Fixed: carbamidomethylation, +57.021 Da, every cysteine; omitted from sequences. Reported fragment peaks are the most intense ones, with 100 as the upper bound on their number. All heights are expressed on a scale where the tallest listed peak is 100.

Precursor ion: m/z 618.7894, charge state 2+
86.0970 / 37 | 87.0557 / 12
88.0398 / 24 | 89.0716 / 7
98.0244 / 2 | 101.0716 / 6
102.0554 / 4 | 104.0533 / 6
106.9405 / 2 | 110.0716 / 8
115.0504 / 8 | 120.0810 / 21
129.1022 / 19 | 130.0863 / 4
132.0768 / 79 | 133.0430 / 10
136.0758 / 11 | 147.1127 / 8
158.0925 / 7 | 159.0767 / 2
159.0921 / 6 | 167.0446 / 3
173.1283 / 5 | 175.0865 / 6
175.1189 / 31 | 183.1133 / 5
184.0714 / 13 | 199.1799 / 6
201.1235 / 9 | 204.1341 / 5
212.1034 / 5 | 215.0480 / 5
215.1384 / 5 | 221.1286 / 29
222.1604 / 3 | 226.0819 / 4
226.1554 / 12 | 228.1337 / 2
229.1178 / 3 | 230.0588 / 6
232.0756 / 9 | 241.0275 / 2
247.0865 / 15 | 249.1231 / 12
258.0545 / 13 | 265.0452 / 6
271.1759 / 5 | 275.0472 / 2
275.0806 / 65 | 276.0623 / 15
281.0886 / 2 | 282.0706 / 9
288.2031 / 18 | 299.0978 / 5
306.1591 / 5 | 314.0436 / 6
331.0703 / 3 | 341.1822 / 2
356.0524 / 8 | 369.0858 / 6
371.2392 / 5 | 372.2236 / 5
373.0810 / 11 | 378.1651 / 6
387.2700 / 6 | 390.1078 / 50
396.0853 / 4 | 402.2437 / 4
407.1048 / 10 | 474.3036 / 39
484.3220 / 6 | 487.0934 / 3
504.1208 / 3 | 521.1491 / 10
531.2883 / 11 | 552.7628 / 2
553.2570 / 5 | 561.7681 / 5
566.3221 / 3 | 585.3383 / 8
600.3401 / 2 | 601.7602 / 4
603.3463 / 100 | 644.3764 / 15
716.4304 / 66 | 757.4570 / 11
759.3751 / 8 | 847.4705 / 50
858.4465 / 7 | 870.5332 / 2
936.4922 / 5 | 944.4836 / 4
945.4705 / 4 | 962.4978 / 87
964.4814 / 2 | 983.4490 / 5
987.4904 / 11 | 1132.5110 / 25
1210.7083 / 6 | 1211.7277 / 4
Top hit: NCDMIESVLR [high]
Modifications: only the fixed ones
Molecular formula: C49H85N15O18S2
Error: +0.3 ppm
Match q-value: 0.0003
Measured neutral mass: 1235.564 Da
Peaks accounted for: 175.1189: y1 | 288.2031: y2 | 387.2700: y3 | 474.3036: y4 | 603.3463: y5 | 716.4304: y6 | 847.4705: y7 | 962.4978: y8 | 561.7681: y9++ | 275.0806: b2 | 390.1078: b3 | 521.1491: b4 | 158.0925: y1-NH3 | 271.1759: y2-NH3 | 585.3383: y5-H2O | 944.4836: y8-H2O | 945.4705: y8-NH3 | 552.7628: y9-H2O++ | 553.2570: y9-NH3++ | 258.0545: b2-NH3 | 373.0810: b3-NH3 | 504.1208: b4-NH3 | 87.0557: a1 | 247.0865: a2 | 407.1048: CDM internal | 86.0970: L/I immonium | 88.0398: D immonium | 102.0554: E immonium | 104.0533: M immonium | 133.0430: C(cam) immonium
Probable co-eluting peptide: ACADPKPGSVILLENLR (3+), giving 232.0756: b2 | 402.2437: y3 | 531.2883: y4 | 644.3764: y5 | 757.4570: y6 | 1210.7083: y11

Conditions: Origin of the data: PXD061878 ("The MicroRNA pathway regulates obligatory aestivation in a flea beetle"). The sample analysed here came from Psylliodes chrysocephalus. Sample conditions: material: whole body, adult females (pool of 4). Proteins were cut into peptides with trypsin. The measurements used Q Exactive as the mass spectrometer and HCD for fragmentation.